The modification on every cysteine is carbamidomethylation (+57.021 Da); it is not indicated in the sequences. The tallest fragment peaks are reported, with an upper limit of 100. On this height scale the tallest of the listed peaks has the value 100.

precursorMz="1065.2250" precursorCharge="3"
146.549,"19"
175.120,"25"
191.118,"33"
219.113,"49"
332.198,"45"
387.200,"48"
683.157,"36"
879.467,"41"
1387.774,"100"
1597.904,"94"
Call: AFLLIEDLTGSCFEPLPQGLLLHELPDR [90%]
PTMs: only the fixed ones
Theoretical neutral mass: 3192.6529 Da
Matched intensity: 89%
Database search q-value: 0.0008
Source protein: Fat storage-inducing transmembrane protein 1 (Fitm1, Q91V79)
Stretches of unproven order: A1-F2, L4-E14, P15-L16, P17-L21, L22-L25, P26-D27
Fragment matches: 1387.774 = y12 | 1597.904 = y14 | 219.113 = b2 | 387.200 = y3 | 332.198 = b3 | 879.467 = y7 | 191.118 = a2 | 175.120 = y1

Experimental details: Species: Mus musculus. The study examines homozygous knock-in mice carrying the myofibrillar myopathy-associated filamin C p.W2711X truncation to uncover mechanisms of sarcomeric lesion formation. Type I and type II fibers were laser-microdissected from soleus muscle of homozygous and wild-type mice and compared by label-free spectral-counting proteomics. Experimental condition: material: soleus muscle fiber sarcoplasm, laser-microdissected; extract: tryptic digest. Digested with trypsin. Instrument = Q Exactive.